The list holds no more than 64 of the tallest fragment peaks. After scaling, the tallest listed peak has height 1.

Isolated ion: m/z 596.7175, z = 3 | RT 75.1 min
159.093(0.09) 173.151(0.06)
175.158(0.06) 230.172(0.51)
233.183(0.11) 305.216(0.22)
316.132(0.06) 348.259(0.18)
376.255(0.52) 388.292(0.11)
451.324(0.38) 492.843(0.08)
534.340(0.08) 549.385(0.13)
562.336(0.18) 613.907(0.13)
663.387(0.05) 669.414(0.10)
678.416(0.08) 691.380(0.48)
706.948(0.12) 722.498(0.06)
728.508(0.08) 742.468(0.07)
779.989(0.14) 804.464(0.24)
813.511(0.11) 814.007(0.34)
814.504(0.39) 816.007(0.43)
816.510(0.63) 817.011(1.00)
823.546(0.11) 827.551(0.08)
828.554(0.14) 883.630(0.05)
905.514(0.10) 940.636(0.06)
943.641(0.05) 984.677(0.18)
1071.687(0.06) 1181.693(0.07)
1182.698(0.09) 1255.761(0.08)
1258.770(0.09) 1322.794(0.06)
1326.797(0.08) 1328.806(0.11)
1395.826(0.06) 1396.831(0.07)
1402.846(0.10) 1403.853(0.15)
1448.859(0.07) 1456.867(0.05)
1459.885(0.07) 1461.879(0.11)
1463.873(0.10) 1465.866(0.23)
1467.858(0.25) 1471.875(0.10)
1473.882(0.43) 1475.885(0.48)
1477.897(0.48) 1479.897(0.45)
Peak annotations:
* 376.255 = b1
* 691.380 = b3
* 451.324 = y1
* 804.464 = b4
* 305.216 = tag ion
* 348.259 = a1
* 562.336 = b2
* 984.677 = y3
* 549.385 = y4^2+
* 613.907 = y5^2+
* 706.948 = y6^2+
* 669.414 = b6^2+
* 905.514 = b5
* 159.093 = immonium W
* 492.843 = y3^2+
* 534.340 = a2
* 663.387 = a3
* 883.630 = y2
Best candidate: (+304.21)-AWEITK(+304.21)K(+304.21)
Assignment confidence: secure
Could also be: none found
Formula: C65[13C]21H141N13[15N]6O20; Monoisotopic mass: 1787.1127 Da; Error: +10.0 ppm; Matched intensity: 28%; Cleavages seen: 6 of 6; Neutral mass: 1787.131 Da; Order not fixed by the main ion series: none

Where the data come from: The biological source of the sample is Mus musculus. Experimental condition: run type: fraction series; material: neocortex; fraction: basic pH fraction 30. The protein sample was treated with trypsin for digestion. Instrument: Orbitrap Exploris 480; fragmentation: HCD.